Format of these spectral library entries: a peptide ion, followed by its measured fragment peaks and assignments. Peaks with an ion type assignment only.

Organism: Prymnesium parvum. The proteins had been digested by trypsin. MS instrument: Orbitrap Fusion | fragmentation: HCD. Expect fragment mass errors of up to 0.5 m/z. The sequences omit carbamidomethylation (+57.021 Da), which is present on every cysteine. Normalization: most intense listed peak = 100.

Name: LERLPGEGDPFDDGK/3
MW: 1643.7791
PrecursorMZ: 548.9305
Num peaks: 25
147.12 13 y1
187.13 11 y2-NH3
204.15 37 y2
215.15 24 a2
243.08 13 b2
319.09 20 y3
339.73 36 y6++
397.21 6 y7++
398.21 9 b7++
399.21 37 b3
416.19 6 y4-H2O
434.15 30 y4
475.21 29 b9-H2O++
484.38 12 b9++
512.31 25 b4
581.29 32 y5
592.30 7 b5-NH3
666.52 21 b6
678.35 100 y6
701.87 6 y13++
757.44 9 y14-H2O++
795.40 19 b7
850.43 15 y8
852.48 7 b8
967.47 49 b9
Assignment confidence: 0.99

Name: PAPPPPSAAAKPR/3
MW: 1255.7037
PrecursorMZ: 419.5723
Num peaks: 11
141.07 40 a2
158.09 28 y1-NH3
169.07 36 b2
175.18 100 y1
234.16 44 y7+++
266.20 26 b3
345.20 18 b4-H2O
363.13 35 b4
399.15 12 y8++
400.15 14 y3
448.25 49 y9++
Assignment confidence: 0.90